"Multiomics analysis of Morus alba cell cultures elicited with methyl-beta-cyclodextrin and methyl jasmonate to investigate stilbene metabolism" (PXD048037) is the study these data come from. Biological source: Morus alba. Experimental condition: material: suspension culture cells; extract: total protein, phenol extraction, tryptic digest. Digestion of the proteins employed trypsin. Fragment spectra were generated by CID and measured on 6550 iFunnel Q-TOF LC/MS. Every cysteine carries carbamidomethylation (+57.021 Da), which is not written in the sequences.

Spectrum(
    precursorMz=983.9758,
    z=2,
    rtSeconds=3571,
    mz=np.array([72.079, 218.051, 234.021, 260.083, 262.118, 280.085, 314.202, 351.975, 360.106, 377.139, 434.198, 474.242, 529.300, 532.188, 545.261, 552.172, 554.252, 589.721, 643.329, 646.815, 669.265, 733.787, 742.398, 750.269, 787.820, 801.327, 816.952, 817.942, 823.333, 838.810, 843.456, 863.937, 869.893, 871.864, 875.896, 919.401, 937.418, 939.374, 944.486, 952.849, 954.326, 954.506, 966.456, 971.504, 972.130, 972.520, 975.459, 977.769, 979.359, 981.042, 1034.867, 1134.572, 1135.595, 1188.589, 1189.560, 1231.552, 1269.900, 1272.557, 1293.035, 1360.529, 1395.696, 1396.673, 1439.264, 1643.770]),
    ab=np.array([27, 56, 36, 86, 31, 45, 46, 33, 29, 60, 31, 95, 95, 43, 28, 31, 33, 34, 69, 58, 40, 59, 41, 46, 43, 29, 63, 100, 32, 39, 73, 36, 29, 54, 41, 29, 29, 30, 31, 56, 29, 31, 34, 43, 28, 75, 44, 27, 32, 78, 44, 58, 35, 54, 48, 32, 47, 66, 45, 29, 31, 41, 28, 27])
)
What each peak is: 529.300 [y5]; 843.456 [y8]; 643.329 [y6]; 1134.572 [y10]; 975.459 [p-17(2+)]; 971.504 [y9]; 742.398 [y7]; 669.265 [b6-17]; 554.252 [b5-18]; 1395.696 [y12]; 954.506 [y9-17]; 72.079 [Imm-V]
What it could be:
1. LEDDVNFYQTVNPDVAK: 90%
Formula: C87H131N21O31
Calculated mass: 1965.9320 Da
Precursor error: +2.6 ppm
Backbone bonds with an ion: 7 of 16
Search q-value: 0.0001
Source protein: Protein disulfide-isomerase (L484_007658, W9RV77)
Location: 245-261
Residues whose order the peaks leave open: L1-V5, N6-F7, P13-K17